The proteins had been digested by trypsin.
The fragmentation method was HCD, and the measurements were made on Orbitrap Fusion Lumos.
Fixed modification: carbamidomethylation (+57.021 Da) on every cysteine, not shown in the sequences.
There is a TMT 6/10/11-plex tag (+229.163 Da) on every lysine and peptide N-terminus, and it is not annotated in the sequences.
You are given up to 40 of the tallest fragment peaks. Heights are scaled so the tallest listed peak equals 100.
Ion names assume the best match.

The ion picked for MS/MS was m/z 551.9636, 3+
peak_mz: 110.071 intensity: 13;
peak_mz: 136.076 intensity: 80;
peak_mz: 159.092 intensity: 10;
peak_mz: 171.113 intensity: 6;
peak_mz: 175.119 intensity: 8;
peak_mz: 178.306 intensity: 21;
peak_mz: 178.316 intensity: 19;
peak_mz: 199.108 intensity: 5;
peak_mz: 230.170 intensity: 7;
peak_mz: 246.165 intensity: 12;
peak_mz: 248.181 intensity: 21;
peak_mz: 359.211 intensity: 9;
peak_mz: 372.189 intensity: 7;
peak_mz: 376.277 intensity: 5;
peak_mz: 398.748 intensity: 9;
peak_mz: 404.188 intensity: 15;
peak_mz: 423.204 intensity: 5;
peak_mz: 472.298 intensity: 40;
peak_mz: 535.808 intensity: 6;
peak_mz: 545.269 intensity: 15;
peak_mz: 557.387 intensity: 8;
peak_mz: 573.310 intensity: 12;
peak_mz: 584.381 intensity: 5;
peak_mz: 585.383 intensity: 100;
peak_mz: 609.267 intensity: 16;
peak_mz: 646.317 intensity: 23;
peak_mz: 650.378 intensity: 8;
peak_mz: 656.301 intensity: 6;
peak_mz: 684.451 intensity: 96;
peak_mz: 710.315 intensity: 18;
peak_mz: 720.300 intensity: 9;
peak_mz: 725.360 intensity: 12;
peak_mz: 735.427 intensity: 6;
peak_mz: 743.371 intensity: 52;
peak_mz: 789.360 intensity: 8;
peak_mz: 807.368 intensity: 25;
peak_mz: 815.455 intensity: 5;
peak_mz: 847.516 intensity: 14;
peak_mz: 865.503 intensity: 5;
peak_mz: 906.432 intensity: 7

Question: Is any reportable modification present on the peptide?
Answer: Yes, the peptide bears oxidation on M11.

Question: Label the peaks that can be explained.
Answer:
- 585.38: b3+
- 684.45: b4+
- 136.08: imm Y
- 743.37: y7-CH4SO+
- 472.30: b2+
- 807.37: y7+
- 646.32: y6-CH4SO+
- 710.32: y6+
- 609.27: y5+
- 404.19: y7++
- 545.27: y5-CH4SO+
- 847.52: b5+
- 359.21: b1+
- 789.36: y7-H2O+
- 175.12: y1+
- 557.39: a3+
- 230.17: intact tag
- 372.19: y7-CH4SO++
- 906.43: y8-CH4SO+
- 171.11: internal PT-CO
- 199.11: internal PT
- 423.20: y3+

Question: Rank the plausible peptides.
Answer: {"ELIVYPTGETM[Oxidation]R": 0.99}

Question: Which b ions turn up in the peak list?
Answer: b1, b2, b3, b4 and b5.

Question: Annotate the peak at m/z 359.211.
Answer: Peak at m/z 359.211, assigned b1+: the first residue (E), charge 1+.

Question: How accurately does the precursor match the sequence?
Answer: A theoretical m/z of 551.9622 puts the error at +2.6 ppm.